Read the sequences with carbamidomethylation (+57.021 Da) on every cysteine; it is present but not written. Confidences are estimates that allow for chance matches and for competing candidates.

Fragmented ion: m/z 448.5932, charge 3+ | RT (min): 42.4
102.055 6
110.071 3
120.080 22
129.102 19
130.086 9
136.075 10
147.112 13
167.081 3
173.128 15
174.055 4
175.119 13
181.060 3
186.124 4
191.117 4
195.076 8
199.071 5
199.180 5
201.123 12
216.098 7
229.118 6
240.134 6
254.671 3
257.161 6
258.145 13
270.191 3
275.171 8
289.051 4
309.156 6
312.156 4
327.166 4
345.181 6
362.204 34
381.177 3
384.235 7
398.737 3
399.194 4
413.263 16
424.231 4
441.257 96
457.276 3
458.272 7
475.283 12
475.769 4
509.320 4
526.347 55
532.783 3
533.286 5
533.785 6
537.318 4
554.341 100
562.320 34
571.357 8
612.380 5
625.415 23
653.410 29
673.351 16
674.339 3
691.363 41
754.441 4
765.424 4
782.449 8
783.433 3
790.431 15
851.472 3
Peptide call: RINGLVESLSQK
ID confidence: 0.99
Molecular formula: C57H102N18O19 | Calculated monoisotopic mass: 1342.7569 Da | Matched intensity: 79% | Cleavages seen: 10 of 11 | From protein: ABC transporter G member 7 (KIW84_065945, A0A9D5A819) | Location: 437-448 | Taxon: Pisum sativum | Measured neutral mass: 1342.758 Da
Assignments: 554.341 (b5) | 441.257 (b4) | 526.347 (a5) | 691.363 (y6) | 362.204 (y3) | 562.320 (y5) | 653.410 (b6) | 625.415 (a6) | 129.102 (y1-H2O) | 673.351 (y6-H2O) | 413.263 (a4) | 790.431 (y7) | 173.128 (internal SL-CO) | 147.112 (y1) | 258.145 (y2-NH3) | 201.123 (internal SL) | 475.283 (y4) | 130.086 (y1-NH3) | 275.171 (y2) | 782.449 (b7) | 384.235 (b3) | 216.098 (internal SQ) | 257.161 (y2-H2O) | 345.181 (y3-NH3) | 229.118 (internal VE) | 102.055 (imm(E)) | 537.318 (b5-NH3) | 424.231 (b4-NH3) | 765.424 (b7-NH3) | 270.191 (b2) | 851.472 (b8-H2O) | 457.276 (y4-H2O) | 674.339 (y6-NH3)

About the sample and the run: The sample material stems from Lathyrus oleraceus. Recorded for this sample: material: chloroplast membrane fraction; extract: sucrose gradient membrane fraction, in-gel tryptic digest. The sample was digested using trypsin. Instrument used: Orbitrap Eclipse.